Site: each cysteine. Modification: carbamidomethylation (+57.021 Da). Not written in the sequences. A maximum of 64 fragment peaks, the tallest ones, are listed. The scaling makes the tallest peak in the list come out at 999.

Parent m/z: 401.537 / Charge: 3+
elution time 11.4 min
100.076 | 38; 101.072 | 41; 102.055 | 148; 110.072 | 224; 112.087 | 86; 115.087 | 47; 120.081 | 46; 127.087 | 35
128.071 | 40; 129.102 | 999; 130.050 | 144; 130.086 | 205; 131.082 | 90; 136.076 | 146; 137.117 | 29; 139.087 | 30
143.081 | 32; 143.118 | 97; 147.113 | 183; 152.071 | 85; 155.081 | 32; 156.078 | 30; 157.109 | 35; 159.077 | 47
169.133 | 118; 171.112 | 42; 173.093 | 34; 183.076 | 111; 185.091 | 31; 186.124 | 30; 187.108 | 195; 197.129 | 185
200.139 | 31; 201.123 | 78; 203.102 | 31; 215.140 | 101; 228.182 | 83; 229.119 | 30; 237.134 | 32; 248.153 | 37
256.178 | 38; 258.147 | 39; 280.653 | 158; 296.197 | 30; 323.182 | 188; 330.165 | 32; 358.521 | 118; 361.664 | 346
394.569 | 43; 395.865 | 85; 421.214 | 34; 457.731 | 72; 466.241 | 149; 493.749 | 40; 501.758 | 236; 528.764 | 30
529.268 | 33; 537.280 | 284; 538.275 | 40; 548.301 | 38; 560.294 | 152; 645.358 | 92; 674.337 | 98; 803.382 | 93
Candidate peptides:
1. (+42.01)-SAAKENPCRK (confidence 99%)
Modified residues: acetylation on the N-terminus; Theoretical neutral mass: 1201.5874 Da; Intensity explained: 52%; Protein match: Myosin phosphatase Rho-interacting protein (MPRIP, Q6WCQ1); Residues: 2-11; Observed mass: 1201.589 Da
Peak labels:
- y1, 147.11
- y4, 560.29
- y4²⁺, 280.65
- y5, 674.34
- y6, 803.38
- y7²⁺, 466.24
- y8²⁺, 501.76
- y9²⁺, 537.28
- y9³⁺, 358.52
- b1, 130.05
- b5, 529.27
- y1-H2O, 129.10
- y1-NH3, 130.09
- y7-NH3²⁺, 457.73
- y9-NH3²⁺, 528.76
- b2-H2O, 183.08
- a1, 102.06
- a2, 173.09
- precursor-NH3³⁺, 395.87
- imm(R-NH3), 112.09

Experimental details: The sample was obtained from Homo sapiens. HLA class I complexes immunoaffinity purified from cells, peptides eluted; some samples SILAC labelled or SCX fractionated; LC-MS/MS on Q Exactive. Conditions of this sample: material: cells; extract: HLA class I bound peptides (immunoprecipitation); method: Q Exactive. Fragmentation method: HCD.